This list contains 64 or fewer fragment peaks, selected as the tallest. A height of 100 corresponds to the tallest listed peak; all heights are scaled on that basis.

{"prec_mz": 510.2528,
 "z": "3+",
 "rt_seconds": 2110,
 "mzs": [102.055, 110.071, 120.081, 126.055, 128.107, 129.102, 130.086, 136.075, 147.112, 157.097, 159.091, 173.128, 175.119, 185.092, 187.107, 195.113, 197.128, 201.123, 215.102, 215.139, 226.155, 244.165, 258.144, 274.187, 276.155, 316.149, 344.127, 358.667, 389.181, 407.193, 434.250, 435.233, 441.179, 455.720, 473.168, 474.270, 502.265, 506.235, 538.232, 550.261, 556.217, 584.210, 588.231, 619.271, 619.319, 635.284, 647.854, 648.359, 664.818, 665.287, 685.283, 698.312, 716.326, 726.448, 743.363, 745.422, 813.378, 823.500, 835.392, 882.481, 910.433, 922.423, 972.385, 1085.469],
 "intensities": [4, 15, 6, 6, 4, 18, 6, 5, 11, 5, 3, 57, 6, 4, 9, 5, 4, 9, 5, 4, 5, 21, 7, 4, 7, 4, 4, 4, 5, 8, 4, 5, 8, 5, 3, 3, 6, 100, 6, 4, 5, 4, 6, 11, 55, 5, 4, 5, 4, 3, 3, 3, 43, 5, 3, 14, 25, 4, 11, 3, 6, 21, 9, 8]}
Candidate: RSFDIPPPPMDEK (almost certain, 99%)
Modifications: none | Elemental formula: C68H105N17O21S | Precursor mass error: -1.7 ppm | Explained intensity: 53% | Backbone bonds with an ion: 7 of 12 | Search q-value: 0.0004 | Protein: Phosphoglycerate mutase 2 (PGAM2, P15259) | Protein positions: 117-129 | Measured neutral mass: 1527.737 Da
Marked peaks:
mz,ion
147.112,y_1
276.155,y_2
619.271,y_5
716.326,y_6
358.667,y_6^2
813.378,y_7
407.193,y_7^2
910.433,y_8
455.720,y_8^2
506.235,b_4
619.319,b_5
129.102,y_1-H2O
130.086,y_1-NH3
258.144,y_2-H2O
698.312,y_6-H2O
195.113,internal PP
344.127,internal PMD
441.179,internal PPMD
473.168,internal PMDE
538.232,internal PPPMD
635.284,internal PPPPMD
102.055,E immonium
120.081,F immonium

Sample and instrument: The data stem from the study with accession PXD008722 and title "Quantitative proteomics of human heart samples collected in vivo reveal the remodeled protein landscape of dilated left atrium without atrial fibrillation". The origin of the sample is Homo sapiens. Experimental condition: material: right atrium biopsy; clinical group: mitral valve regurgitation; fraction: 3. Protein cleavage by trypsin. Instrument: Q Exactive (fragmentation by HCD).